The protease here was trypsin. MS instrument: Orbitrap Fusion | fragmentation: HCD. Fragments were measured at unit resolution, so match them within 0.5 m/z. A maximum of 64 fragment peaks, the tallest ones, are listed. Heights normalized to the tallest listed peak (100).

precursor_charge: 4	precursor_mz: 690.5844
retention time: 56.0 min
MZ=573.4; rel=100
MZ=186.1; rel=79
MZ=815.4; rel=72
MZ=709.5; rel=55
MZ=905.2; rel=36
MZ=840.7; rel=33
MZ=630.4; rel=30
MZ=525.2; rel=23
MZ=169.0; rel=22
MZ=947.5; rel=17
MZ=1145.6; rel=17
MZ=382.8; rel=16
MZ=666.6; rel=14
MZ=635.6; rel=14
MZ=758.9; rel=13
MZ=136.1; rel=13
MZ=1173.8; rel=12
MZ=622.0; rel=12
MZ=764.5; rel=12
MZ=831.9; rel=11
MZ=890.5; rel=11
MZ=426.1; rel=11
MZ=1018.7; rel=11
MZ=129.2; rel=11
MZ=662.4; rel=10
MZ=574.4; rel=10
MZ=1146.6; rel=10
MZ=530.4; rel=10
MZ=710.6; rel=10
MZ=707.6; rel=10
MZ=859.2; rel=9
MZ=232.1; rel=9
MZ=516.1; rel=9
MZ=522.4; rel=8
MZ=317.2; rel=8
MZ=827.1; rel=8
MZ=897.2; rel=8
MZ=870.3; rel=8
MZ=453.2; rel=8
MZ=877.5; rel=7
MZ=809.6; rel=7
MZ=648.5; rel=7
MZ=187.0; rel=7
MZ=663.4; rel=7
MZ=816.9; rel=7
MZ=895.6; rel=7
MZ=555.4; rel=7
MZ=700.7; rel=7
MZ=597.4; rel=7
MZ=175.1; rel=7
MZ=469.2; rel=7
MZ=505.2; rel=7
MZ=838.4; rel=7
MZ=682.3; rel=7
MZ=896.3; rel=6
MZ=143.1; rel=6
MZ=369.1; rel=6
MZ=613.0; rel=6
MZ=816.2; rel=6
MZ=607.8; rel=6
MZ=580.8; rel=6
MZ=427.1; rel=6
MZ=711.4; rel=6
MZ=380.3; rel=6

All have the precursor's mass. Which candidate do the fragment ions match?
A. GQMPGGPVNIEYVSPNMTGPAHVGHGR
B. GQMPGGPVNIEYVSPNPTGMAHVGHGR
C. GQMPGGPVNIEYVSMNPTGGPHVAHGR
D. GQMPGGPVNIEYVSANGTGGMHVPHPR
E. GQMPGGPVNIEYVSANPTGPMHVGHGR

Candidate E, GQMPGGPVNIEYVSANPTGPMHVGHGR.

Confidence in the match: firm
Fragment assignments: 136.1 -> immonium Y, 169.0 -> b2-NH3, 175.1 -> y1, 186.1 -> b2, 232.1 -> y2, 317.2 -> b3, 369.1 -> y3, 426.1 -> y4, 453.2 -> b5-H2O, 525.2 -> y5, 573.4 -> y11^2+, 630.4 -> y12^2+, 662.4 -> y6, 709.5 -> y14^2+, 758.9 -> y15^2+, 815.4 -> y24^3+, 838.4 -> b9, 840.7 -> y16^2+, 890.5 -> y8, 905.2 -> y17^2+, 947.5 -> y9, 1018.7 -> y19^2+, 1145.6 -> y11, 1146.6 -> y11 iso1, 1173.8 -> y23^2+